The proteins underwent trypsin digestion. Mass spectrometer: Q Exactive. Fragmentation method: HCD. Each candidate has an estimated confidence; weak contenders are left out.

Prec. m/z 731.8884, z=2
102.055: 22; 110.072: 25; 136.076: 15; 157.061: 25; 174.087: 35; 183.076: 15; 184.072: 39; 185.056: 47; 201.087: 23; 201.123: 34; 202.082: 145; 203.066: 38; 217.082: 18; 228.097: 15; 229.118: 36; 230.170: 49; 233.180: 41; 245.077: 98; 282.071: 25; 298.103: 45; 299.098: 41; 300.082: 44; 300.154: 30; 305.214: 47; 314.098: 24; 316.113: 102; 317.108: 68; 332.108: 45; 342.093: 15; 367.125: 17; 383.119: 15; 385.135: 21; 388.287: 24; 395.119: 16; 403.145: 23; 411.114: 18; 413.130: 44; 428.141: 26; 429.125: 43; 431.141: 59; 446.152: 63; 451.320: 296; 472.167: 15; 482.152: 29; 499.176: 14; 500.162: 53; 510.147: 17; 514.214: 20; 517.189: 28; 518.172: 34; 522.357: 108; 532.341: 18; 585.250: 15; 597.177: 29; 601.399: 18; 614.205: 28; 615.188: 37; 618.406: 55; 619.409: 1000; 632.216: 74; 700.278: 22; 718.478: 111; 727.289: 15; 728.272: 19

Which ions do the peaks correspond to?
451.320 y1; 522.357 y2; 619.409 y3; 718.478 y4; 202.082 b2; 317.108 b3; 446.152 b4; 517.189 b5; 632.216 b6; 601.399 y3-H2O; 184.072 b2-H2O; 185.056 b2-NH3; 299.098 b3-H2O; 300.082 b3-NH3; 428.141 b4-H2O; 429.125 b4-NH3; 499.176 b5-H2O; 500.162 b5-NH3; 614.205 b6-H2O; 615.188 b6-NH3; 727.289 b7-H2O; 728.272 b7-NH3; 174.087 a2; 183.076 EA-H2O internal; 201.087 EA internal; 201.123 DL-CO internal; 203.066 SD internal; 217.082 DE-CO internal; 229.118 DL internal; 245.077 DE internal; 298.103 DEA-H2O internal; 300.154 ADL internal; 314.098 SDE-H2O internal; 316.113 DEA internal; 332.108 SDE internal; 403.145 SDEA internal; 431.141 DEAD internal; 102.055 imm E; 305.214 tag ion

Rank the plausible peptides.
NSDEADLVPAK(tmtpro)
Posterior probability: 99%